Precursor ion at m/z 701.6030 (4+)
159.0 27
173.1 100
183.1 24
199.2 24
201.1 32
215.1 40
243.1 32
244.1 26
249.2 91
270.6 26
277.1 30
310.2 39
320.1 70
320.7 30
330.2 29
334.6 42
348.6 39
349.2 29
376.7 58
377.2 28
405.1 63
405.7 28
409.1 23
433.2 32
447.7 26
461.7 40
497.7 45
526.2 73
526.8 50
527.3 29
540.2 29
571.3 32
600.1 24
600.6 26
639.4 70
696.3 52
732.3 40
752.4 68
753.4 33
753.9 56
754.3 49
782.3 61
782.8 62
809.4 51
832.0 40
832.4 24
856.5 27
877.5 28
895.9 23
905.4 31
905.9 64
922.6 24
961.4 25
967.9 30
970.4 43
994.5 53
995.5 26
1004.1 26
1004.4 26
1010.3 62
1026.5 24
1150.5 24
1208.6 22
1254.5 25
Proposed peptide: RDHMVLLEFVTAAGITH[+57.0215]GMDELYK
Reliability: 0.35
Runners-up: RDHMVLLEFVTAAGITHGM[+57.0215]DELYK [0.20]; RDHMVLLEFVTAAGITHGMDE[+57.0215]LYK [0.10]; RDHMVLLEFVTAAGITHGMD[+57.0215]ELYK [0.10]
Too few site-determining ions to place the modification firmly.
Precursor neutral mass: 2802.383 Da
Peak labels, assuming the first: b4++ at 270.6 | y2 at 310.2 | b5++ at 320.1 | b6++ at 376.7 | b3 at 409.1 | b7++ at 433.2 | b8++ at 497.7 | b4 at 540.2 | b9++ at 571.3 | b5 at 639.4 | y12++ at 696.3 | y13++ at 732.3 | b6 at 752.4 | b6 iso1 at 753.4 | y14++ at 782.8 | y15++ at 832.0 | y16++ at 905.9 | y17++ at 970.4 | b8 at 994.5 | b8 iso1 at 995.5 | y18++ at 1026.5 | y9 at 1150.5

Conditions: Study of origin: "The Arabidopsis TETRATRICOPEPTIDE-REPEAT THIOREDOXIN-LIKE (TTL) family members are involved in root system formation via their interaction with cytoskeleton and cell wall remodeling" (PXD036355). Taxonomy: Arabidopsis thaliana. Sample conditions: material: seedlings (2-week-old); extract: anti-GFP immunoprecipitate. The peptides result from digestion with trypsin. Tandem mass spectra were obtained on Orbitrap Fusion. Fragments were measured at unit resolution, so match them within 0.5 m/z.